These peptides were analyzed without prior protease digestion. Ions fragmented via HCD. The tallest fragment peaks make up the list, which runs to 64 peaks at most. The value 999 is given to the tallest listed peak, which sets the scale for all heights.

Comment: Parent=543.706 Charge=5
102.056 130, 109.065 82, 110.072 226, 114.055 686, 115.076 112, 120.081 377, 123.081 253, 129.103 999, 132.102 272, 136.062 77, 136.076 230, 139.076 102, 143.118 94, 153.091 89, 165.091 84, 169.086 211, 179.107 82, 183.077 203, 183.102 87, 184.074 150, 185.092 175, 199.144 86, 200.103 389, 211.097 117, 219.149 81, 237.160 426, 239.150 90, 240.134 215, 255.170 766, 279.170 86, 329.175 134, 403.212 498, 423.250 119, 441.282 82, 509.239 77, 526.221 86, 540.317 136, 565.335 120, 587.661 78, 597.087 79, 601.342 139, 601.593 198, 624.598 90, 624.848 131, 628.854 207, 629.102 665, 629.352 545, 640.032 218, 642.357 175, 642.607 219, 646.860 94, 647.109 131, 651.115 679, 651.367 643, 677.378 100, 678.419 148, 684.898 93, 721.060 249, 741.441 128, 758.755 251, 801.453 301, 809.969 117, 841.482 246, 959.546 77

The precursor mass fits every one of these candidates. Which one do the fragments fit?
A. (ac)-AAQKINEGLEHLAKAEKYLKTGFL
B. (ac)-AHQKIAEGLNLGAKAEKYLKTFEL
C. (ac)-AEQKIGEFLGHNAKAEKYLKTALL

It's A: (ac)-AAQKINEGLEHLAKAEKYLKTGFL. Matched b and y ions per candidate: 16 for A, 3 for B and 2 for C.

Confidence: near certain, 99%
Peak identities:
132.102 → y_1
279.170 → y_2
565.335 → y_5
678.419 → y_6
841.482 → y_7
684.898 → y_12++
741.441 → y_13++
809.969 → y_14++
540.317 → y_14+++
959.546 → y_17++
640.032 → y_17+++
721.060 → y_19+++
758.755 → y_20+++
801.453 → y_21+++
114.055 → b_1
185.092 → b_2
441.282 → AQKI internal
102.056 → immonium E
110.072 → immonium H
120.081 → immonium F
136.076 → immonium Y